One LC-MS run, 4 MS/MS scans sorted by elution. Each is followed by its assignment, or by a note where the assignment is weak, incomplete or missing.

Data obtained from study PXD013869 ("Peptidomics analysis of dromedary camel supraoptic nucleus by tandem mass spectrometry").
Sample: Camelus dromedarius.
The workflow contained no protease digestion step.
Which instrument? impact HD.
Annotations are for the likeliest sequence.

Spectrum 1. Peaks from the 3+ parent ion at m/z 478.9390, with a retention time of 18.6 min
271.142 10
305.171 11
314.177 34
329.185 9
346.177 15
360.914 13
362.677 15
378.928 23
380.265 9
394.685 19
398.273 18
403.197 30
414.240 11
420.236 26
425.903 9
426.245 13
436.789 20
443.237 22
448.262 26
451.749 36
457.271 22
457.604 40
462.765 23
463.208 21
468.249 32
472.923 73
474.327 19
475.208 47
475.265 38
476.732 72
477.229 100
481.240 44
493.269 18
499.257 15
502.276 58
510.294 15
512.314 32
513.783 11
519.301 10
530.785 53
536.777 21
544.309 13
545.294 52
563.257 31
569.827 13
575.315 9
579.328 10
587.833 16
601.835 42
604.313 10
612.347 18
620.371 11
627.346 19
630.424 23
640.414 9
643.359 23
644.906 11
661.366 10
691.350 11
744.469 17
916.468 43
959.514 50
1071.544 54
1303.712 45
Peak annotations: 474.327 (y4), 630.424 (y6 +GV), 744.469 (y7 +N), 436.789 (y8^2+ +K), 563.257 (b5), 691.350 (b6 +K), 346.177 (b6^2+), 403.197 (b7^2+ +N), 481.240 (b9^2+ +GV), 545.294 (b10^2+ +K), 601.835 (b11^2+ +I), 1303.712 (b12 +T), 499.257 (b5-CH4SO), 627.346 (b6-CH4SO), 394.685 (b7-NH3^2+), 536.777 (b10-NH3^2+), 643.359 (b12-H2O^2+), 457.604 (prec-CH4SO^3+), 271.142 (internal NGV), 329.185 (internal KAE), 398.273 (internal GVKI)
Interpretation: M(ox)SKAEKNGVKITL
Confidence in the match: very high
Elemental formula: C61H111N17O20S

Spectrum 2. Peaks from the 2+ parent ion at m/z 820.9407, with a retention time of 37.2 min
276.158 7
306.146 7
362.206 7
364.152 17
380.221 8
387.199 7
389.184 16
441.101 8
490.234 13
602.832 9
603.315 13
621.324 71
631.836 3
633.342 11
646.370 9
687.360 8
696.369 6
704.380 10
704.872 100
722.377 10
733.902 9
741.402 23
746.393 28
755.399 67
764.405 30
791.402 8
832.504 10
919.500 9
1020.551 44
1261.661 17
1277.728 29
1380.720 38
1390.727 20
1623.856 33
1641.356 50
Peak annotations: 380.221 (y3 +FTL), 621.324 (y6 +PSG), 722.377 (y7 +T), 1277.728 (y12), 364.152 (b3 +YAE), 633.342 (b5 +LR), 704.380 (b6 +A), 919.500 (b8 +KS), 1020.551 (b9 +T), 602.832 (b11^2+ +PS), 1261.661 (b12 +G), 704.872 (b13^2+ +F), 755.399 (b14^2+ +T), 362.206 (y3-H2O), 603.315 (y6-H2O), 791.402 (y8-H2O), 687.360 (b6-NH3), 1390.727 (b13-H2O), 696.369 (b13-NH3^2+), 746.393 (b14-H2O^2+), 306.146 (internal GFT), 389.184 (internal PSGF), 490.234 (internal PSGFT)
Interpretation: YAELRAKSTPSGFTL
Confidence in the match: very high
Elemental formula: C74H117N19O23

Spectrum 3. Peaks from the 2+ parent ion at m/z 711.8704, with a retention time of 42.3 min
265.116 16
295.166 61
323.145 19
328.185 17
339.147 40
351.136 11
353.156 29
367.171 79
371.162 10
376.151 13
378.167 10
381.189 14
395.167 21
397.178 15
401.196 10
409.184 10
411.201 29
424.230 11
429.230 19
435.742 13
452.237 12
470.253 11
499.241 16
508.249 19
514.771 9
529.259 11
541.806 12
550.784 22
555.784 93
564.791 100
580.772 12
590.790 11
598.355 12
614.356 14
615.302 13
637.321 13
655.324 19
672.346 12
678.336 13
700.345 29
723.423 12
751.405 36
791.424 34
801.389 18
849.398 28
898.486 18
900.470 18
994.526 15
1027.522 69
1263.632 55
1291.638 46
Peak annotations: 295.166 (y2 +YL), 672.346 (y5 +FET), 994.526 (y8 +KGH), 655.324 (y11^2+ +DVT), 328.185 (b3 +IDV), 429.230 (b4 +T), 614.356 (b6 +KG), 751.405 (b7 +H), 898.486 (b8 +F), 1027.522 (b9 +E), 564.791 (b10^2+ +T), 1291.638 (b11 +Y), 555.784 (b10-H2O^2+), 637.321 (b11-H2O^2+), 723.423 (a7), 1263.632 (a11), 265.116 (internal TY), 378.167 (internal FET), 424.230 (internal TKGH), 470.253 (internal KGHF)
Interpretation: IDVTKGHFETYL
Confidence in the match: very high
Elemental formula: C66H99N15O20

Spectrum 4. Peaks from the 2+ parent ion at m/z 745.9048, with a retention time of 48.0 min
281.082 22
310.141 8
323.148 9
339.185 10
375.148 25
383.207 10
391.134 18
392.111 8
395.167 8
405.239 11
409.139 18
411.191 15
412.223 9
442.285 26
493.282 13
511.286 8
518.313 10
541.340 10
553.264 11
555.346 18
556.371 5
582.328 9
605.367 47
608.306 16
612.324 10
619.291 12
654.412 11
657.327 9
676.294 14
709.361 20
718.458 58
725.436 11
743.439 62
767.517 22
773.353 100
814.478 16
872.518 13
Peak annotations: 281.082 (y2 +DM(ox)), 409.139 (y3 +Q), 619.291 (y5 +PL), 676.294 (y6 +G), 773.353 (y7 +P), 442.285 (b4), 605.367 (b5 +Y), 718.458 (b6 +L), 872.518 (b8 +PG), 391.134 (y3-H2O), 392.111 (y3-NH3), 709.361 (y7-CH4SO), 493.282 (internal PGPLQ), 608.306 (internal PGPLQD)
Interpretation: TVIKYLPGPLQDM(ox)
Confidence in the match: low
Other contenders: TVLKYLPGPLQDM(ox) - low
Mass alone cannot separate the I and L versions.